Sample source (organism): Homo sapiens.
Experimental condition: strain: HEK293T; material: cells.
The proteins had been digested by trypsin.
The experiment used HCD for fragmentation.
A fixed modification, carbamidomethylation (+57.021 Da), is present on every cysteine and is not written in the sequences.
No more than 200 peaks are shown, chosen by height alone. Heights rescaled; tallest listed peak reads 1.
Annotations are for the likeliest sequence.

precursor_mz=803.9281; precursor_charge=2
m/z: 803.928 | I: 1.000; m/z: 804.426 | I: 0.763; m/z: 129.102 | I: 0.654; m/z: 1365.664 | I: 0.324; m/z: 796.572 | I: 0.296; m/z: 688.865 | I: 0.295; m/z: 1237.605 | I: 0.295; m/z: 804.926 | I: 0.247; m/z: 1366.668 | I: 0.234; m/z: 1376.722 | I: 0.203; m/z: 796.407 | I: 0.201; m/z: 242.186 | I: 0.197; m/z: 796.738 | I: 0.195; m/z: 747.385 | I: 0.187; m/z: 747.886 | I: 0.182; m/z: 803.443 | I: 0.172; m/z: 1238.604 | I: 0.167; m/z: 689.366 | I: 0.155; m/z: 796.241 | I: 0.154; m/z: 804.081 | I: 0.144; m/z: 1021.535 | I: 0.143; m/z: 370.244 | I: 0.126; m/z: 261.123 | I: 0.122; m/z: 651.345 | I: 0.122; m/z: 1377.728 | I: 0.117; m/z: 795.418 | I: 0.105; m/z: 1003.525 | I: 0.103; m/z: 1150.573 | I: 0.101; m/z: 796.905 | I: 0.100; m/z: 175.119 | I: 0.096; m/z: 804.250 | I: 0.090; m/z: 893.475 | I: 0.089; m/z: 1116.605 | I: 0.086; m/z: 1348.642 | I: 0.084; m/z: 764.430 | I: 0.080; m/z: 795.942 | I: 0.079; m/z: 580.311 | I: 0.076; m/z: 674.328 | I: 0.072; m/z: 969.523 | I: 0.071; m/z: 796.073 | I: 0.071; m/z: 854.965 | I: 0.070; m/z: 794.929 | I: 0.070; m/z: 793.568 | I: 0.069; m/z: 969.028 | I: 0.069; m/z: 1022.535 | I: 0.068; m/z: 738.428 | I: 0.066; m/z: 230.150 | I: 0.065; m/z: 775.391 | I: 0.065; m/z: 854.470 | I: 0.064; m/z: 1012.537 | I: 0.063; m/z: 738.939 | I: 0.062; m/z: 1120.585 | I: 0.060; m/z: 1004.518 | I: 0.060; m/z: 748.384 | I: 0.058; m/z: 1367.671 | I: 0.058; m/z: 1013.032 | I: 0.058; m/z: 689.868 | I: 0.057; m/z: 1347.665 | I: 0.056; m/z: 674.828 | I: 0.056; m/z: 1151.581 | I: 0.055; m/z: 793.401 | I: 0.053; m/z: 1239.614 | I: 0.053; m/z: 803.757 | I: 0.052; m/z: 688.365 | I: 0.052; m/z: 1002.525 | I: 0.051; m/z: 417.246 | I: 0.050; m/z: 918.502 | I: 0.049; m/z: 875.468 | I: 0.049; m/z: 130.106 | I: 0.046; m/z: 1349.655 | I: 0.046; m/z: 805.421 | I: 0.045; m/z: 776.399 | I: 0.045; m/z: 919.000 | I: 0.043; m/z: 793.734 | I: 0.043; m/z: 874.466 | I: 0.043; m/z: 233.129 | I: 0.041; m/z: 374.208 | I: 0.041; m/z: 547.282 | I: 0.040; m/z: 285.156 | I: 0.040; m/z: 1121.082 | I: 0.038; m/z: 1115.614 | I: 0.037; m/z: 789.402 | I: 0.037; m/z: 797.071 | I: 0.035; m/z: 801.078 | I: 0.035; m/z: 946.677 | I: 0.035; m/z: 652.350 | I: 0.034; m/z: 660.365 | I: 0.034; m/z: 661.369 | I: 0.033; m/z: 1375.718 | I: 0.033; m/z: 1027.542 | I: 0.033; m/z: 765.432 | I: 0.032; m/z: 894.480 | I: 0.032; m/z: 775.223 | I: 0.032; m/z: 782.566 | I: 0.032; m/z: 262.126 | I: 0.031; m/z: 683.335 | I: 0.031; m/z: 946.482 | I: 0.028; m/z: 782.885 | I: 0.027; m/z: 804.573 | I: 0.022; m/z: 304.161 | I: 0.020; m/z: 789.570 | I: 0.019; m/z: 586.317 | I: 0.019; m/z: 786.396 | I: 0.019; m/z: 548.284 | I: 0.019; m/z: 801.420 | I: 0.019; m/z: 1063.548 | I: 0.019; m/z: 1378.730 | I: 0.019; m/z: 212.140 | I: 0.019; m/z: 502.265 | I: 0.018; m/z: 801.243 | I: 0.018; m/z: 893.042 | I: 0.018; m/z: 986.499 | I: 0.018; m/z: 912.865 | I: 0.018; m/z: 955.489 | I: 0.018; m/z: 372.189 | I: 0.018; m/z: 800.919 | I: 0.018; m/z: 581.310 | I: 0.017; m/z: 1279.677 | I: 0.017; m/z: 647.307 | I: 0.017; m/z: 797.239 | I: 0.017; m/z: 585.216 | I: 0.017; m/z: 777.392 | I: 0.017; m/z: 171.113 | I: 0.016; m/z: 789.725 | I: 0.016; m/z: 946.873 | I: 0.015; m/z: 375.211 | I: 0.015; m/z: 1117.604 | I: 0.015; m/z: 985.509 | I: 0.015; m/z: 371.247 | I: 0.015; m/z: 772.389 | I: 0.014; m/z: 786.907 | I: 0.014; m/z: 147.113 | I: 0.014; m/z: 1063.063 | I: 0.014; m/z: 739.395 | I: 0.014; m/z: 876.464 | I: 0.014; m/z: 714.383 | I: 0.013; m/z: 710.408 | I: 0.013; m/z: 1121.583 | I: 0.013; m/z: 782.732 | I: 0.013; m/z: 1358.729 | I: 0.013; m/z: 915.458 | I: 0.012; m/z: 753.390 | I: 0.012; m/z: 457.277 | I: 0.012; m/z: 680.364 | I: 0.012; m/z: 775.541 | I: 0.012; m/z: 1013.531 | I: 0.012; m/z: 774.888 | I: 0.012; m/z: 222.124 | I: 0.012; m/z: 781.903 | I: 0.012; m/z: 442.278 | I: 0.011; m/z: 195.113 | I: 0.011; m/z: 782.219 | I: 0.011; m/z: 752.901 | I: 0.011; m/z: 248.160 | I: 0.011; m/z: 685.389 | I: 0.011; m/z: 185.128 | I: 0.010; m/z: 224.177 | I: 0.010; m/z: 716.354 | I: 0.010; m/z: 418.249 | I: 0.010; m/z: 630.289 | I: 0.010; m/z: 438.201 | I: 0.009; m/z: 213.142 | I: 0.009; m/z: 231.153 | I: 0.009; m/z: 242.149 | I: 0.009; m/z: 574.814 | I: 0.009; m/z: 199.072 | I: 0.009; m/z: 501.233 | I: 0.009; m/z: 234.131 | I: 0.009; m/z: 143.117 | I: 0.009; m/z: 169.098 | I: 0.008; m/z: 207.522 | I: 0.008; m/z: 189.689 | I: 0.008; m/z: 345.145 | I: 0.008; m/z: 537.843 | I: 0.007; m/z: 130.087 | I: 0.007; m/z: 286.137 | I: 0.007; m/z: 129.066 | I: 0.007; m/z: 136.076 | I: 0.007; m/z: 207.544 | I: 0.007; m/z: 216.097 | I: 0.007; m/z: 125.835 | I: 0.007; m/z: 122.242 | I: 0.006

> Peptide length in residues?
The peptide is 13 residues long.

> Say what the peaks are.
136.08 -> imm Y, 175.12 -> y1, 224.18 -> b2-18, 242.19 -> b2, 304.16 -> y2, 370.24 -> b3, 371.25 -> b3 isotope, 374.21 -> y6-17^2+, 417.25 -> y3, 418.25 -> y3 isotope, 457.28 -> b4, 502.27 -> y8-18^2+, 580.31 -> y4, 581.31 -> y4 isotope, 586.32 -> b5, 651.35 -> y5, 652.35 -> y5 isotope, 674.33 -> y11-18^2+, 674.83 -> y11-18^2+ isotope, 683.34 -> y11^2+, 714.38 -> b6, 747.39 -> y12^2+, 747.89 -> y12^2+ isotope, 748.38 -> y12^2+ 2nd isotope, 764.43 -> y6, 765.43 -> y6 isotope, 795.42 -> parent-17^2+, 803.93 -> parent^2+, 804.43 -> parent^2+ isotope, 804.93 -> parent^2+ 2nd isotope, 805.42 -> parent^2+ 3rd isotope, 875.47 -> y7-18, 876.46 -> y7-18 isotope, 893.48 -> y7, 894.48 -> y7 isotope, 1003.53 -> y8-18, 1021.54 -> y8, 1022.54 -> y8 isotope, 1027.54 -> b9, 1150.57 -> y9, 1151.58 -> y9 isotope, 1237.61 -> y10, 1238.60 -> y10 isotope, 1239.61 -> y10 2nd isotope, 1347.67 -> y11-18, 1348.64 -> y11-17, 1349.66 -> y11-17 isotope, 1365.66 -> y11, 1366.67 -> y11 isotope, 1367.67 -> y11 2nd isotope

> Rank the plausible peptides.
IKQSEQELAYLER
P(correct): 99%